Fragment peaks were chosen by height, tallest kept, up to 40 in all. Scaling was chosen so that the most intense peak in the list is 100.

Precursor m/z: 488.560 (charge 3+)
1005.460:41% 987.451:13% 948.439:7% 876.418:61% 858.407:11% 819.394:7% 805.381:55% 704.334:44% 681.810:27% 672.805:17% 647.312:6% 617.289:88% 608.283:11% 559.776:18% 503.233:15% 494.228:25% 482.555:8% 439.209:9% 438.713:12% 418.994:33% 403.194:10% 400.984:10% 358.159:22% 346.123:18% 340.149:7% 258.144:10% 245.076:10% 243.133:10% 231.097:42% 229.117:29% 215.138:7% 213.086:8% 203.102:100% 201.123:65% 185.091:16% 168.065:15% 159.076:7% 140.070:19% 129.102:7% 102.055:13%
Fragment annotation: 102.055: E immonium | 129.102: y1-H2O | 201.123: internal DL-CO | 203.102: a2 | 213.086: b2-H2O | 215.138: internal LE-CO | 229.117: internal DL | 231.097: b2 | 243.133: internal LE | 245.076: internal ED | 340.149: internal EDL-H2O | 346.123: b3 | 358.159: internal EDL | 403.194: y6²⁺ | 438.713: y7²⁺ | 482.555: precursor-H2O³⁺ | 494.228: y8-H2O²⁺ | 503.233: y8²⁺ | 559.776: y9²⁺ | 608.283: y10-H2O²⁺ | 617.289: y10²⁺ | 672.805: y11-H2O²⁺ | 681.810: y11²⁺ | 704.334: y5 | 805.381: y6 | 858.407: y7-H2O | 876.418: y7 | 987.451: y8-H2O | 1005.460: y8
Candidate sequences: {"TEDLEATSE(+57.02)HFK": "40%", "TEDLEATSEH(+57.02)FK": "30%"}

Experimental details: Source species: Homo sapiens. The study asks how mTORC1 regulates autophagosome-lysosome fusion through phosphorylation of the SNARE protein VAMP8. Tandem affinity purification of tagged VAMP8 from a stable human cell line followed by LC-MS/MS was used to identify VAMP8 interactors, leading to SCFD1. Only one run is deposited. The sample was digested using trypsin. Peptides were fragmented with HCD and the spectra were recorded on LTQ Orbitrap.